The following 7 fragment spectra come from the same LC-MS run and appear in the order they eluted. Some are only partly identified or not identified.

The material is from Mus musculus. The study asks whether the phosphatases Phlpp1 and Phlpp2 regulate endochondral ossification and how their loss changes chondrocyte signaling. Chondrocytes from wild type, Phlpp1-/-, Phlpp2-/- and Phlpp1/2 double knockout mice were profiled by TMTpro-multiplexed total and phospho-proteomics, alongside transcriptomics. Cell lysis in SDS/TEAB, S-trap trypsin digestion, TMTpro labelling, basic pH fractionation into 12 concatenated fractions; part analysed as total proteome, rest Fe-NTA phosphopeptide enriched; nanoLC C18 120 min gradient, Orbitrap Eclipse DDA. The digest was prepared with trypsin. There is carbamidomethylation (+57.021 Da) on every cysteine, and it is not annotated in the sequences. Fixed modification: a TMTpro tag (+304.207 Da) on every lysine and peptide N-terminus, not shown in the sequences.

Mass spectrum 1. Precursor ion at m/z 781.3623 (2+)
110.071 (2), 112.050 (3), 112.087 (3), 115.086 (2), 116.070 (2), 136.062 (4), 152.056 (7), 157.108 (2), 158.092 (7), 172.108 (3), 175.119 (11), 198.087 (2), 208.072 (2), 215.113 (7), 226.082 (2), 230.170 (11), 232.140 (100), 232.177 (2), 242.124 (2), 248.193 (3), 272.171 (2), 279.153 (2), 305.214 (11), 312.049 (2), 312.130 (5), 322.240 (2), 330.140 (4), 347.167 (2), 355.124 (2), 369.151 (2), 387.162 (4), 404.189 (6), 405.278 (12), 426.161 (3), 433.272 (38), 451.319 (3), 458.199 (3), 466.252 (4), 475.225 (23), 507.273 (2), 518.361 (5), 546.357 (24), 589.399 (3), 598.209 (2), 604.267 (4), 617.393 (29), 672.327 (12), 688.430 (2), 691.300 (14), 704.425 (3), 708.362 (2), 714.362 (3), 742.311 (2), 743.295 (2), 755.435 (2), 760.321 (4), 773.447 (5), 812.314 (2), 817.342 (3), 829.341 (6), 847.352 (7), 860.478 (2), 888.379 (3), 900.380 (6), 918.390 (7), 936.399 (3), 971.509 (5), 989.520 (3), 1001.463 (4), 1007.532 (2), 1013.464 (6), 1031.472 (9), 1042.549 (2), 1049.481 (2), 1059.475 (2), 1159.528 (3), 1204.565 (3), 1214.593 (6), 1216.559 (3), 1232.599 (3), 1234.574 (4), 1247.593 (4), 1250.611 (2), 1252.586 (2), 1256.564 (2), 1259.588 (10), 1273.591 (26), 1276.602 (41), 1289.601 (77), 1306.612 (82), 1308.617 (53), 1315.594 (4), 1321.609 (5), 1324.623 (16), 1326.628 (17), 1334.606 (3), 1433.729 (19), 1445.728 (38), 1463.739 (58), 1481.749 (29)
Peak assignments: 112.087 Imm-R-NH3, 157.108 y1-H2O, 158.092 y1-NH3, 175.119 y1, 215.113 y2-NH3, 232.140 y2, 305.214 cleaved tag, 330.140 y3-NH3, 347.167 y3, 387.162 y4-NH3, 404.189 y4, 405.278 a1, 433.272 b1, 458.199 y5-NH3, 475.225 y5, 518.361 a2, 546.357 b2, 589.399 a3, 604.267 y6, 617.393 b3, 691.300 y7, 704.425 b4, 760.321 y8-H3PO4, 773.447 b5-H3PO4, 847.352 y9-H3PO4, 860.478 b6-H3PO4, 918.390 y10-H3PO4, 989.520 b7-H3PO4, 1031.472 y11-H3PO4, 1232.599 b10-H3PO4
Plausible peptides:
- QLASS[+79.9663]SEAGDGR: very strong
Share of listed intensity explained: 35%

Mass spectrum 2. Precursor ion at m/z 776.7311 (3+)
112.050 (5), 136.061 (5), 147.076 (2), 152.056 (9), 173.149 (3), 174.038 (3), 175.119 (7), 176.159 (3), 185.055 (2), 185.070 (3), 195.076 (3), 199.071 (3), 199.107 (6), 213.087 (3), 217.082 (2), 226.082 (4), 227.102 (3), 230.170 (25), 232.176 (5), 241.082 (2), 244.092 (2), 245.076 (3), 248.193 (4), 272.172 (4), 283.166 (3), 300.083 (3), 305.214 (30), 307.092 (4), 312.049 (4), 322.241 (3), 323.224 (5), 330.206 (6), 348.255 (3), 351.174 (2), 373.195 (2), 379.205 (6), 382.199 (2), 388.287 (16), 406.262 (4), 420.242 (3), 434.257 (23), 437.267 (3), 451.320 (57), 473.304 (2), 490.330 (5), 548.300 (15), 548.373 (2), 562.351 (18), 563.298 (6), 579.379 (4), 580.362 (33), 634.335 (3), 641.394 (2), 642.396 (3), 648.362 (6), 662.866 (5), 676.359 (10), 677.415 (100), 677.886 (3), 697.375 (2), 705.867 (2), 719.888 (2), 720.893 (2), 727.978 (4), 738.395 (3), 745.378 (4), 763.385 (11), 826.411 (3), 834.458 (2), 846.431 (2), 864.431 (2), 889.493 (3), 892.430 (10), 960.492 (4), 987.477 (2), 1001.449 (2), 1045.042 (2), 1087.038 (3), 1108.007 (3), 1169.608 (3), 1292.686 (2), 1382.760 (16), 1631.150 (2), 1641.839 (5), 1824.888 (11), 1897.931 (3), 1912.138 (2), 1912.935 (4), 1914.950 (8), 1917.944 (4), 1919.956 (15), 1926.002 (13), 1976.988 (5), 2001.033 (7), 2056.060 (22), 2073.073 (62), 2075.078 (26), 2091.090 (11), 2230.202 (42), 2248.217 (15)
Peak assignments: 147.076 y1, 305.214 cleaved tag, 406.262 a1, 434.257 b1, 562.351 y2-NH3, 563.298 b2, 579.379 y2, 634.335 b3, 662.866 b6++, 697.375 b7-H3PO4++, 763.385 b4, 826.411 b9-H3PO4++, 834.458 y9-H3PO4++, 864.431 a5, 892.430 b5
Plausible peptides:
- EEAEEKS[+79.9663]EEKQ: strong
Share of listed intensity explained: 15%

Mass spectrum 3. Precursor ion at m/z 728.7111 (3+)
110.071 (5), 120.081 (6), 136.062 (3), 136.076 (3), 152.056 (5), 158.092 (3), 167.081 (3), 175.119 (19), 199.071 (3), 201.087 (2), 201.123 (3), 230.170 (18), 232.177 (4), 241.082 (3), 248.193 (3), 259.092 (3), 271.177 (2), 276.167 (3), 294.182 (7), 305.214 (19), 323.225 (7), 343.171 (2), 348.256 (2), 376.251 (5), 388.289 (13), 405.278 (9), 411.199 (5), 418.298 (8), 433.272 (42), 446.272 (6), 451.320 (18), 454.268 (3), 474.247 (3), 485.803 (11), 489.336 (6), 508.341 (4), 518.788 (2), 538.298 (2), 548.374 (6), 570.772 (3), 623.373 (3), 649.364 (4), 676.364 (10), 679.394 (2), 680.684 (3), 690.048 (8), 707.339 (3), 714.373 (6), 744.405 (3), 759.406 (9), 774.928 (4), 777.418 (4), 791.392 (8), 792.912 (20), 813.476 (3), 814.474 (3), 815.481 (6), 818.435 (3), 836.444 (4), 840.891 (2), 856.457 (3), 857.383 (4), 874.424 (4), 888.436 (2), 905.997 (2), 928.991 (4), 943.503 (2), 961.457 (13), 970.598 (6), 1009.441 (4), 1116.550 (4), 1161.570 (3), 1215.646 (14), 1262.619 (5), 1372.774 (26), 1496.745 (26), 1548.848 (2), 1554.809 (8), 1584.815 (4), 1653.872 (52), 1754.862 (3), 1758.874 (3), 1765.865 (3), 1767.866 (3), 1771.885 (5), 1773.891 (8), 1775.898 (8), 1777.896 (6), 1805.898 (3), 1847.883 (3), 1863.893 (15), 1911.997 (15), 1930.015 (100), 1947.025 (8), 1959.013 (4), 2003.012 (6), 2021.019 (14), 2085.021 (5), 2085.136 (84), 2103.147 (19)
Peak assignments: 136.076 Imm-Y, 158.092 y1-NH3, 175.119 y1, 276.167 y2, 305.214 cleaved tag, 405.278 a1, 433.272 b1, 485.803 y5++, 538.298 y4, 714.373 b4-H3PO4, 744.405 y10++, 774.928 b9-H3PO4++, 856.457 b10-H3PO4++, 888.436 b6-H3PO4, 905.997 b11-H3PO4++, 970.598 y5, 1116.550 b8-H3PO4, 1372.774 y9, 1548.848 b9-H3PO4, 1653.872 y12-H3PO4
Plausible peptides:
- QPS[+79.9663]DSSIDKYVTR: very strong
Share of listed intensity explained: 25%

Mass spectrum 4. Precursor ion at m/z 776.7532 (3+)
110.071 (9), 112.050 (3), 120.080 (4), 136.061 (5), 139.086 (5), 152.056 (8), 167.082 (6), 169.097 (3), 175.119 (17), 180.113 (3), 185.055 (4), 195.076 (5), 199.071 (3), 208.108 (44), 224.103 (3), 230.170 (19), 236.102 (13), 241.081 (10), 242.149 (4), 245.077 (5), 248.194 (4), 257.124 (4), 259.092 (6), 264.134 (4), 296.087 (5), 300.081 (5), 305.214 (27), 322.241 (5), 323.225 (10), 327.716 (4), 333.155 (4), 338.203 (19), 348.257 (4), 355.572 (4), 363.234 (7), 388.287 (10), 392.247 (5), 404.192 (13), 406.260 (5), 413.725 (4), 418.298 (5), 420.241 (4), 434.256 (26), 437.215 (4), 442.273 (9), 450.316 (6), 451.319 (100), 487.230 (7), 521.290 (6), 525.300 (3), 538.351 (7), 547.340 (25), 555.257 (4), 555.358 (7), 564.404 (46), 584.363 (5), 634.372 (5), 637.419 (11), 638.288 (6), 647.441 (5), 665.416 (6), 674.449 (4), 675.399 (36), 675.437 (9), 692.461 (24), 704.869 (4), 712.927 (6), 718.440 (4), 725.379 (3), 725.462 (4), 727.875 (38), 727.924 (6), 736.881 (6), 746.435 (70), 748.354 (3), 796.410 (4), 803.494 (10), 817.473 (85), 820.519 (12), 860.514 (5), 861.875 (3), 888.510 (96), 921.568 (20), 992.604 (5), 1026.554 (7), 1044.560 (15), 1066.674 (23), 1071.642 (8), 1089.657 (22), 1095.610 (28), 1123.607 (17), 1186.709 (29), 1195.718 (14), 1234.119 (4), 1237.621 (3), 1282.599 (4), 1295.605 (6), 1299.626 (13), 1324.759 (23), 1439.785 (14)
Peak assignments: 169.097 internal PA, 242.149 internal IQ, 257.124 internal QQ, 305.214 cleaved tag, 406.260 a1, 434.256 b1, 451.319 y1, 547.340 b2, 564.404 y2, 674.449 y3-H2O, 675.399 b3, 675.437 y3-NH3, 692.461 y3, 718.440 a4, 746.435 b4, 803.494 y4-NH3, 817.473 b5, 820.519 y4, 860.514 a6, 888.510 b6, 921.568 y5, 992.604 y6, 1044.560 b8-H3PO4, 1071.642 y7-H2O, 1089.657 y7, 1186.709 y8
Plausible peptides:
- EIQAAASS[+79.9663]PPATQQLK: moderate
- EIQAAAS[+79.9663]SPPATQQLK: very weak
The peaks do not settle the modification site.

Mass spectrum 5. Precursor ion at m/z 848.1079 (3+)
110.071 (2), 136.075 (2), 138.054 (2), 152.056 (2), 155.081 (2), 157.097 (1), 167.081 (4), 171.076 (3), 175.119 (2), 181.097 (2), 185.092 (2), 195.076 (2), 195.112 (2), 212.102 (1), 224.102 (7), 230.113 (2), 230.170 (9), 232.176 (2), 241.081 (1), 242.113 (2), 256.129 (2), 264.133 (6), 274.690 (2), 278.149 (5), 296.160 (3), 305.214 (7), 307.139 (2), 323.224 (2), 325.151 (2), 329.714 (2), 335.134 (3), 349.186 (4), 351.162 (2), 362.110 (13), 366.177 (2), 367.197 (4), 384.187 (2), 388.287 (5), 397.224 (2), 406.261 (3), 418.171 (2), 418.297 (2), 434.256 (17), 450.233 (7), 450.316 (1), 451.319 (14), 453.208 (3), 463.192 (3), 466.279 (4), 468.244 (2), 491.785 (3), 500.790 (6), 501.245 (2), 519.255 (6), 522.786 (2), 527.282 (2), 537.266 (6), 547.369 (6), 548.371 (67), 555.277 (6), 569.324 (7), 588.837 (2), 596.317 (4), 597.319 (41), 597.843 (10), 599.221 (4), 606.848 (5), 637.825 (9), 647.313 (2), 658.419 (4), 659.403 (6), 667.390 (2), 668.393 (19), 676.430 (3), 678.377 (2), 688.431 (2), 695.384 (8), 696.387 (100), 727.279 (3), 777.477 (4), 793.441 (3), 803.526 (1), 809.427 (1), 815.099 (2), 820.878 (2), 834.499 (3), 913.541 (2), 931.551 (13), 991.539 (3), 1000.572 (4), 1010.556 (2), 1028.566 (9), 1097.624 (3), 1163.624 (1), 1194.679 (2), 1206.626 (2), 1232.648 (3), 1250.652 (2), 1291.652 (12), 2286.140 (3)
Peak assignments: 136.075 Imm-Y, 155.081 internal PG, 157.097 internal SP-CO, 167.081 internal SP-H2O, 185.092 internal SP, 195.112 internal PP, 212.102 internal TQ-H2O, 230.113 internal TQ, 256.129 internal PGT, 274.690 y2++, 278.149 internal PPT-H2O, 296.160 internal PPT, 305.214 cleaved tag, 362.110 internal PPS[+79.9663], 367.197 internal PPTA, 384.187 internal PGTQ, 406.261 a1, 434.256 b1, 451.319 y1, 466.279 y6++, 468.244 internal PPTAT, 500.790 y7-H3PO4++, 548.371 y2, 555.277 internal PPTATS, 569.324 a2, 597.319 b2, 597.843 y9-H3PO4++, 637.825 y9-H2O++, 658.419 y3-H2O, 659.403 y3-NH3, 668.393 a3, 676.430 y3, 678.377 b3-H2O, 696.387 b3, 777.477 y4, 793.441 b4, 834.499 y5, 913.541 y6-H2O, 931.551 y6, 991.539 b6, 1000.572 y7-H3PO4, 1097.624 y8-H3PO4, 1163.624 b8, 1194.679 y9-H3PO4, 1232.648 b9-H2O, 1250.652 b9
Plausible peptides:
- EYVPPTATSPPS[+79.9663]PGTQPK: very strong
Share of listed intensity explained: 70%

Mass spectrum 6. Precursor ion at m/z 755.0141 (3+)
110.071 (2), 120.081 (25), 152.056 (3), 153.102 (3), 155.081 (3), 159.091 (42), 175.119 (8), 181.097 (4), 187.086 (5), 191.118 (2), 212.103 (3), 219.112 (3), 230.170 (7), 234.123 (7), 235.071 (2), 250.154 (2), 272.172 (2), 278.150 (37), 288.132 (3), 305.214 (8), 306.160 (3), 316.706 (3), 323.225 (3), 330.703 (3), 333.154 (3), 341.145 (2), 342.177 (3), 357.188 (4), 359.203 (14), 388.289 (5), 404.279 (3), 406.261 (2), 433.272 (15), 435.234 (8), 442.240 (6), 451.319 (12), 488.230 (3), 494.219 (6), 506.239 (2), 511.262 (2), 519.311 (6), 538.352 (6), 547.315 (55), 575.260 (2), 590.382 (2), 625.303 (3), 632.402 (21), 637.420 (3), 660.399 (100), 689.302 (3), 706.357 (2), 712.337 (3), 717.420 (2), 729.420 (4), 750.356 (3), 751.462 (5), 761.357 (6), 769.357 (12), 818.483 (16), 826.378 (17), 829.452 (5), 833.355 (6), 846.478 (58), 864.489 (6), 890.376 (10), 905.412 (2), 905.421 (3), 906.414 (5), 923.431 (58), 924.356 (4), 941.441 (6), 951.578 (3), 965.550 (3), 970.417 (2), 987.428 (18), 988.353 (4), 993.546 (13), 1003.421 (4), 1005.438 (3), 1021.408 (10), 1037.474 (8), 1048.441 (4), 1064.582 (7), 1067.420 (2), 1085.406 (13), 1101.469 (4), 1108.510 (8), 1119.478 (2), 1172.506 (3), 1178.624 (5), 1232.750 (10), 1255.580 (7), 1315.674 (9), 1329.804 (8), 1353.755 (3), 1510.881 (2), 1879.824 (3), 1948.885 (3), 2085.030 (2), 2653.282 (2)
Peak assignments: 120.081 Imm-F, 155.081 internal PG, 159.091 Imm-W, 175.119 y1, 191.118 internal FA-CO, 212.103 internal NP, 219.112 internal FA, 288.132 y5-H3PO4++, 305.214 cleaved tag, 333.154 internal FAN, 342.177 y3-NH3, 359.203 y3, 433.272 b1, 442.240 y4-CH4SO, 488.230 y4-H2O, 494.219 y10-H3PO4++, 506.239 y4, 547.315 b2, 575.260 y5-H3PO4, 632.402 a3, 660.399 b3, 689.302 y6-H3PO4, 818.483 a4, 829.452 b4-NH3, 833.355 y8-H3PO4, 846.478 b4, 890.376 y9-H3PO4, 924.356 y9-CH4SO, 965.550 a5, 987.428 y10-H3PO4, 988.353 y9, 993.546 b5, 1021.408 y10-CH4SO, 1064.582 b6, 1085.406 y10, 1101.469 y11-H3PO4, 1172.506 y12-H3PO4, 1178.624 b7, 1315.674 b9-NH3
Plausible peptides:
- QNLWFANPGGSNS[+79.9663]M[+15.9949]PSR: strong
- QNLWFANPGGS[+79.9663]NSM[+15.9949]PSR: very weak
The peaks do not settle the modification site.
Share of listed intensity explained: 59%

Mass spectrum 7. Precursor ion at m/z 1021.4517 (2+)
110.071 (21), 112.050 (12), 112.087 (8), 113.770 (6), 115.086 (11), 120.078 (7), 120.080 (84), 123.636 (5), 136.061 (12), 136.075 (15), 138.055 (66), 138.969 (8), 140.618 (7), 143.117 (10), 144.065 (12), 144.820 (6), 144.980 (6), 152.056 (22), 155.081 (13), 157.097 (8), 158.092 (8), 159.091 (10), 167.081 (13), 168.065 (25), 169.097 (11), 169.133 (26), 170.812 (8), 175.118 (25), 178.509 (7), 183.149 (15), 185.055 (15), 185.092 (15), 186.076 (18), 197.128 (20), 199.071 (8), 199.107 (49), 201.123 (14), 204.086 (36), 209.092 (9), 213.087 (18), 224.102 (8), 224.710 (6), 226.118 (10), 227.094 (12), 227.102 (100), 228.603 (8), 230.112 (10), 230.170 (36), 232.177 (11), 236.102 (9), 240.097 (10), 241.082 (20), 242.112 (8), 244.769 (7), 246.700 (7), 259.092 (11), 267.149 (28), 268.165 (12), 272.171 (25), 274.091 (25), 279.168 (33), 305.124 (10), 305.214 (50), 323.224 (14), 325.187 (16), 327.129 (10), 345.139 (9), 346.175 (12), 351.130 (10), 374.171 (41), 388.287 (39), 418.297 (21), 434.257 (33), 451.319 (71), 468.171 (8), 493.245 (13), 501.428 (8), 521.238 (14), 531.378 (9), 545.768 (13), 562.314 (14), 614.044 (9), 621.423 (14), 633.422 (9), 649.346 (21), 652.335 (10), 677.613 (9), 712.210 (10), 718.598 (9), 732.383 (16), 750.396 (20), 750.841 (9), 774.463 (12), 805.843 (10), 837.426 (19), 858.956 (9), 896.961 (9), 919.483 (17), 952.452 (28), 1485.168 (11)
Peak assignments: 120.080 Imm-F, 279.168 y2, 305.214 cleaved tag, 434.257 b1, 562.314 b3, 649.346 b4, 652.335 y5, 732.383 b5-H2O, 750.396 b5, 837.426 b6, 952.452 b7
Plausible peptides:
- EAGSTSDS[+79.9663]PSSPEFFL: moderate
- EAGSTSDSPSS[+79.9663]PEFFL: very weak
The peaks do not settle the modification site.